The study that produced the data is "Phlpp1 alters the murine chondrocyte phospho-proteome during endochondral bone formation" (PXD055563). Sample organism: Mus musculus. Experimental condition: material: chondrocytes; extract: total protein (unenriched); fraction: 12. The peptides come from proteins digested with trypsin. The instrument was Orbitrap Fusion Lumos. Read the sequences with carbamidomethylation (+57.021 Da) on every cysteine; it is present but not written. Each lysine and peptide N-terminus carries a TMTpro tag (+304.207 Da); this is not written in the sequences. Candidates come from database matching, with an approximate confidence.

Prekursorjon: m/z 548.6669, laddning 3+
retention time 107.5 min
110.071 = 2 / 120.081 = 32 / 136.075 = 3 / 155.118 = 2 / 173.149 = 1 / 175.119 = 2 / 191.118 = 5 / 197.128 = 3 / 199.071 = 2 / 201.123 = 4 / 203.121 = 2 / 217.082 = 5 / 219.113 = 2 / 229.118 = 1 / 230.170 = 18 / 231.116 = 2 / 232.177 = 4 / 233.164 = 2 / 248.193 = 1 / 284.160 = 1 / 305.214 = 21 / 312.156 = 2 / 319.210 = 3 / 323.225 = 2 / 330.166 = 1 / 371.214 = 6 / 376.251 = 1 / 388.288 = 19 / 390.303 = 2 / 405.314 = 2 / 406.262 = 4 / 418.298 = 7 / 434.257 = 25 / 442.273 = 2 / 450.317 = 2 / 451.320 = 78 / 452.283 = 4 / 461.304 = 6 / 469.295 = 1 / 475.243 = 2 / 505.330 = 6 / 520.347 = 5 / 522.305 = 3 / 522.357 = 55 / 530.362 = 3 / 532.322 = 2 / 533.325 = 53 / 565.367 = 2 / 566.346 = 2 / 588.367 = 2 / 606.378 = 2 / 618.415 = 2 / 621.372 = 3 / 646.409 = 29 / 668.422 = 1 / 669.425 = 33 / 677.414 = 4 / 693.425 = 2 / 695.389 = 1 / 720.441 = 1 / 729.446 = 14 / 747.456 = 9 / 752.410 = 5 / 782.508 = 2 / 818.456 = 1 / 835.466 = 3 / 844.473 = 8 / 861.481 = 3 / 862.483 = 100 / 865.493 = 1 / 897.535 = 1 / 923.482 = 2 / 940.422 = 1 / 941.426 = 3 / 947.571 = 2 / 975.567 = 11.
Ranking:
#1 EVLTDIFAK (confidence 99%)
Chemical formula: C64[13C]14H128N12[15N]4O21
Share of listed intensity explained: 77%
Cleavages seen: 8 of 8
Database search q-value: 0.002
Source protein: Mediator of RNA polymerase II transcription subunit 24 (Med24, Q99K74)
Position in protein: 707-715
Organism: Mus musculus
Ion assignments:
| m/z | ion |
|---|---|
| 120.081 | immonium F |
| 191.118 | int. FA-CO |
| 199.071 | int. TD-H2O |
| 201.123 | int. DI-CO |
| 217.082 | int. TD |
| 219.113 | int. FA |
| 229.118 | int. DI |
| 305.214 | cleaved tag |
| 312.156 | int. LTD-H2O |
| 330.166 | int. LTD |
| 406.262 | a1 |
| 434.257 | b1 |
| 451.320 | y1 |
| 505.330 | a2 |
| 522.357 | y2 |
| 533.325 | b2 |
| 618.415 | a3 |
| 646.409 | b3 |
| 669.425 | y3 |
| 729.446 | b4-H2O |
| 747.456 | b4 |
| 782.508 | y4 |
| 844.473 | b5-H2O |
| 862.483 | b5 |
| 897.535 | y5 |
| 947.571 | a6 |
| 975.567 | b6 |